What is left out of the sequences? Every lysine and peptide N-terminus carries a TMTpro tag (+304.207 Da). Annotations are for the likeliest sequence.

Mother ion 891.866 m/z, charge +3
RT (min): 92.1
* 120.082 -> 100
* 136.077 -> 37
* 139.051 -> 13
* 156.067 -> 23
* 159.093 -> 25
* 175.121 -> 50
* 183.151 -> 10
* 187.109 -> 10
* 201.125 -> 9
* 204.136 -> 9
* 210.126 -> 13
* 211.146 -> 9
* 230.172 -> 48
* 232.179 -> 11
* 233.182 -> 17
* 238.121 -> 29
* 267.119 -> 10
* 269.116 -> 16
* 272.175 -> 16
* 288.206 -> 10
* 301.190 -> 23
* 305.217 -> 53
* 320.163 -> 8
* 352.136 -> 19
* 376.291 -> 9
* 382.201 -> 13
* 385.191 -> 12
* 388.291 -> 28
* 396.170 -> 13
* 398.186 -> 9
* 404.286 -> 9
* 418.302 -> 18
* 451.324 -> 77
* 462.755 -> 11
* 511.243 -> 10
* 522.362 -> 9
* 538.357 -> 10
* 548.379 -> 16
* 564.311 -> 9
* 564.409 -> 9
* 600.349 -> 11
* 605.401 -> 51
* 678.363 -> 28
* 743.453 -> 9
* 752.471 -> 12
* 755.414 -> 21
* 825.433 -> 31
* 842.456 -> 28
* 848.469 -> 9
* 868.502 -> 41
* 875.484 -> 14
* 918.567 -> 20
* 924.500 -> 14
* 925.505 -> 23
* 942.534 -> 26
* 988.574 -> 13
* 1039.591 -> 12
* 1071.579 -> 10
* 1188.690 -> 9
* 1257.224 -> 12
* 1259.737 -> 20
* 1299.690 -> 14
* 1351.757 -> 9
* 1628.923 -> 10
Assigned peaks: Imm-Y (136.08), y1 (175.12), intact tag (305.22), b1 (418.30), b7²⁺ (743.45), y8 (875.48), y9 (988.57), y11 (1188.69), y12 (1351.76)
Peptide candidates:
* LTKEELYTVLAMVAVTQR (prob. 90%)
PTMs: only the fixed ones | Chemical formula: C108[13C]14H207N25[15N]4O34S | Explained intensity: 17% | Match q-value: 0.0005 | Protein: Synergin gamma (Synrg, Q5SV85) | Location: 348-365

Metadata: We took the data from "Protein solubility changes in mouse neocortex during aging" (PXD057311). Source species: Mus musculus. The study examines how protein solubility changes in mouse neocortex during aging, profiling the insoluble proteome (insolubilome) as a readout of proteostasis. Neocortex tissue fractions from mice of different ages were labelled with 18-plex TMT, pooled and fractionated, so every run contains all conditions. Recorded for this sample: run type: fraction series; material: neocortex; fraction: basic pH fraction 42. Peptides were produced with trypsin as the protease. Mass spectrometer Orbitrap Exploris 480, fragmentation HCD.